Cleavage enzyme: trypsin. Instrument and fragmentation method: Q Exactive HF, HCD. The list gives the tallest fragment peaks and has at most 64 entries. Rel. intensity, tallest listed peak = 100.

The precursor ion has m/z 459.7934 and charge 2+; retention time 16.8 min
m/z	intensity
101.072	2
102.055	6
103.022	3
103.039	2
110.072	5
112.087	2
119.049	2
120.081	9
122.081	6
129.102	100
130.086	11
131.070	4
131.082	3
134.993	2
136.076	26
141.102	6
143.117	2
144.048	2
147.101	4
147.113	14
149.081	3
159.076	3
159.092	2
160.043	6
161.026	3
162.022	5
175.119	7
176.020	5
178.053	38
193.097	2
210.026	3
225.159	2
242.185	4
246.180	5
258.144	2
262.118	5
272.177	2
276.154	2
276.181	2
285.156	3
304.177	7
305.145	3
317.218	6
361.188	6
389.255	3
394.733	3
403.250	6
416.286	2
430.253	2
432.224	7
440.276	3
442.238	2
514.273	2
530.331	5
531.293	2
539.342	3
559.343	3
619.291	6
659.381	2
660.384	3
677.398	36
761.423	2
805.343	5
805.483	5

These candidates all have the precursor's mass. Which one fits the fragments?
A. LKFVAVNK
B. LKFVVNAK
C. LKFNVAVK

Best fit: C

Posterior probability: 0.99
Ions assigned: y1 147.113, y2 246.180, y3 317.218, y4 416.286, y5 530.331, y6 677.398, y7 2+ 403.250, b2 242.185, b3 389.255, y1-H2O 129.102, y1-NH3 130.086, y7-NH3 2+ 394.733, b2-NH3 225.159, int NVA 285.156, int FNV 361.188, int FNVA 432.224, imm(F) 120.081